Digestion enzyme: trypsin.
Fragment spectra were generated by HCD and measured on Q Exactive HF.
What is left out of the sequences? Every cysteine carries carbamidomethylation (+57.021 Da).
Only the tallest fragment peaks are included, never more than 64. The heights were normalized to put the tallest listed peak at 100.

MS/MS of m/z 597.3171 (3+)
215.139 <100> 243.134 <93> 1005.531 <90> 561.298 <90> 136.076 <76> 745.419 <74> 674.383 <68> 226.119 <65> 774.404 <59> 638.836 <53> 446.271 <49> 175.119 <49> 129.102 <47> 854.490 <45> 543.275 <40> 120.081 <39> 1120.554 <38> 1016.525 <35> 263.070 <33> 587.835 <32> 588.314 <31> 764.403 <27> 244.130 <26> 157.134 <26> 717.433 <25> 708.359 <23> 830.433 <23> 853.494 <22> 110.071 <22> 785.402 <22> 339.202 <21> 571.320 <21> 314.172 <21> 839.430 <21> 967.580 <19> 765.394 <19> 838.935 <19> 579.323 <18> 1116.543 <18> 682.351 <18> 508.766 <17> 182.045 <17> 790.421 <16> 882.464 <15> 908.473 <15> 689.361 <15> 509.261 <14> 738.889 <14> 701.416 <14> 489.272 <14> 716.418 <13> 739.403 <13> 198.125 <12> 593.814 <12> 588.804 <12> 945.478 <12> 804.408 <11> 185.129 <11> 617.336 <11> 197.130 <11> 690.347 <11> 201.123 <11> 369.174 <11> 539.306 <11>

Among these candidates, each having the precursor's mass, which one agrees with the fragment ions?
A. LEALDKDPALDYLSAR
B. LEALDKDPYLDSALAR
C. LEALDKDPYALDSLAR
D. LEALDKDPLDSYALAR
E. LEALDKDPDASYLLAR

C.

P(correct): 99%
Identified fragments: a(2) (215.139) | b(2) (243.134) | y(9) (1005.531) | y(5) (561.298) | immonium Y (136.076) | y(7) (745.419) | y(6) (674.383) | y(14)²⁺ (774.404) | y(4) (446.271) | y(1) (175.119) | y(10) (1120.554) | int(DK) (244.130) | int(AL-CO) (157.134) | b(7) (785.402) | b(3) (314.172) | y(15)²⁺ 13C (839.430) | y(14)-H2O²⁺ (765.394) | y(15)²⁺ (838.935) | b(10) (1116.543) | y(12)²⁺ (682.351) | b(8) (882.464) | y(8) (908.473) | y(13)²⁺ (738.889) | int(AL) (185.129) | int(SL) (201.123)